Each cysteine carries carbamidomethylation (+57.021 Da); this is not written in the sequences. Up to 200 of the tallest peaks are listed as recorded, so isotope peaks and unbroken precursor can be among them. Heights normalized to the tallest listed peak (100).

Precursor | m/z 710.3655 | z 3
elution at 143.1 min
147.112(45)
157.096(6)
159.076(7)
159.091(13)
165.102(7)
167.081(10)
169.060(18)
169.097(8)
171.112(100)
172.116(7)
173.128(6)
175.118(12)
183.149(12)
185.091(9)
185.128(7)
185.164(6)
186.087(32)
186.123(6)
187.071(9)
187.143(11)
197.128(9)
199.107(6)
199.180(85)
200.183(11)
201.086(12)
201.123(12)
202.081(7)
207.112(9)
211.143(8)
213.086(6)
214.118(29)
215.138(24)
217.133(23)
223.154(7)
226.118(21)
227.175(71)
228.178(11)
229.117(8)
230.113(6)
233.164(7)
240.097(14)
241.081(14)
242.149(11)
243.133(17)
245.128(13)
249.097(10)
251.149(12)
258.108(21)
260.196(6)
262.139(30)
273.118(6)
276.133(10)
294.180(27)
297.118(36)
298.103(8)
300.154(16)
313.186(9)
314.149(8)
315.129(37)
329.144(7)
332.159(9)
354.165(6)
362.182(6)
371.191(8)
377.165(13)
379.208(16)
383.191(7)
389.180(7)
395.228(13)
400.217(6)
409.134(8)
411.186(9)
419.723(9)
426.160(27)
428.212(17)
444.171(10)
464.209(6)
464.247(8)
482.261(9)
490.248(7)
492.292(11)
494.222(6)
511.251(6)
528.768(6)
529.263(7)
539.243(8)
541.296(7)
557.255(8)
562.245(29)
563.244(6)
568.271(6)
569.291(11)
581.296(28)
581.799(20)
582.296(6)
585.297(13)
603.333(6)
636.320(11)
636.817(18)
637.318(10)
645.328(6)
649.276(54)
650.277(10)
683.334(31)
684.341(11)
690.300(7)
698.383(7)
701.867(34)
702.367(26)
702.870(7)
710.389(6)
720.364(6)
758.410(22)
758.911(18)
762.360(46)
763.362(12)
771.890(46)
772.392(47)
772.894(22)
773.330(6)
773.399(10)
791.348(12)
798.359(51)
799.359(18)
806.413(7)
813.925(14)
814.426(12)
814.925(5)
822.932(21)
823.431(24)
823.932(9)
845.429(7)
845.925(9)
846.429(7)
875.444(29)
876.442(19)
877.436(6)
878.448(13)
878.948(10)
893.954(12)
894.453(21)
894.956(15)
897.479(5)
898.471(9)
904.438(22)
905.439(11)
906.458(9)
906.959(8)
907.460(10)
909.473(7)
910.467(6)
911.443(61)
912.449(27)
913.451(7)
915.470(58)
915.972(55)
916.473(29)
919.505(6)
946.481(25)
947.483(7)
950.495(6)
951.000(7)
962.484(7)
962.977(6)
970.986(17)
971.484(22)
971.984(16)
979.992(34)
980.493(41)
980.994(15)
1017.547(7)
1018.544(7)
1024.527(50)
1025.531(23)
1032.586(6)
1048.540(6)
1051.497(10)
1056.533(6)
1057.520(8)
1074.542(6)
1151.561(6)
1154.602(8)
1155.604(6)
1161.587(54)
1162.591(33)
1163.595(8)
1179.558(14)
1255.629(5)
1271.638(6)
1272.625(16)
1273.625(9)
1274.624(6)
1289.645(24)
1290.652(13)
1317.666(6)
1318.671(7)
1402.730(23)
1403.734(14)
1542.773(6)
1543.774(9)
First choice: GLEGQEIIQHLIDNSSTFK
Confidence: high
Chemical formula: C93H149N25O32; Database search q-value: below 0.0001; Protein's organism: Sparus aurata; Observed mass: 2128.075 Da
Peak identities: 147.112 -> y_1, 294.180 -> y_2, 395.228 -> y_3, 482.261 -> y_4, 569.291 -> y_5, 683.334 -> y_6, 798.359 -> y_7, 911.443 -> y_8, 1024.527 -> y_9, 1161.587 -> y_10, 581.296 -> y_10++, 1289.645 -> y_11, 645.328 -> y_11++, 1402.730 -> y_12, 701.867 -> y_12++, 758.410 -> y_13++, 822.932 -> y_14++, 915.470 -> y_16++, 979.992 -> y_17++, 171.112 -> b_2, 300.154 -> b_3, 464.247 -> y_4-H2O, 1271.638 -> y_11-H2O, 1272.625 -> y_11-NH3, 636.320 -> y_11-H2O++, 636.817 -> y_11-NH3++, 813.925 -> y_14-H2O++, 878.448 -> y_15-NH3++, 906.458 -> y_16-H2O++, 970.986 -> y_17-H2O++, 971.484 -> y_17-NH3++, 950.495 -> b_9-H2O, 1542.773 -> b_14-H2O, 1543.774 -> b_14-NH3, 771.890 -> b_14-H2O++, 159.076 -> internal EG-CO, 169.060 -> internal EG-H2O, 186.087 -> internal GQ, 187.071 -> internal EG, 201.123 -> internal ID-CO, 202.081 -> internal NS, 215.138 -> internal LE-CO, 223.154 -> internal HL-CO, 229.117 -> internal ID, 230.113 -> internal QE-CO, 240.097 -> internal QE-H2O, 242.149 -> internal IQ, 243.133 -> internal LE, 251.149 -> internal HL, 258.108 -> internal QE, 297.118 -> internal EGQ-H2O, 315.129 -> internal EGQ, 371.191 -> internal QEI, 379.208 -> internal IQH, 428.212 -> internal LEGQ, 444.171 -> internal EGQE, 492.292 -> internal IIQH, 172.116 -> b_2 isotope, 581.799 -> y_10++ isotope, 582.296 -> y_10++ 2nd isotope, 637.318 -> y_11-NH3++ isotope, 684.341 -> y_6 isotope, 702.367 -> y_12++ isotope, 702.870 -> y_12++ 2nd isotope, 758.911 -> y_13++ isotope, 772.392 -> b_14-H2O++ isotope, 772.894 -> b_14-H2O++ 2nd isotope, 773.399 -> b_14-H2O++ 3rd isotope, 799.359 -> y_7 isotope, 814.426 -> y_14-H2O++ isotope, 814.925 -> y_14-H2O++ 2nd isotope, 823.431 -> y_14++ isotope, 823.932 -> y_14++ 2nd isotope, 878.948 -> y_15-NH3++ isotope, 906.959 -> y_16-H2O++ isotope, 907.460 -> y_16-H2O++ 2nd isotope, 912.449 -> y_8 isotope, 913.451 -> y_8 2nd isotope, 915.972 -> y_16++ isotope, 916.473 -> y_16++ 2nd isotope, 971.984 -> y_17-NH3++ isotope, 980.493 -> y_17++ isotope, 980.994 -> y_17++ 2nd isotope, 1025.531 -> y_9 isotope, 1162.591 -> y_10 isotope, 1163.595 -> y_10 2nd isotope, 1273.625 -> y_11-NH3 isotope, 1274.624 -> y_11-NH3 2nd isotope, 1290.652 -> y_11 isotope, 1403.734 -> y_12 isotope
Probable second peptide in the scan: IIIPFPQYHLTAEIIDDK (3+, m/z 709.39): 227.175 -> b_2, 262.139 -> y_2, 377.165 -> y_3, 490.248 -> y_4, 603.333 -> y_5, 1017.547 -> y_9, 1154.602 -> y_10, 1317.666 -> y_11

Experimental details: The sample was prepared from Sparus aurata. Sample conditions: material: skin mucus; treatment: hypoxia. The enzyme used for digestion was trypsin. Mass spectrometer used: Q Exactive.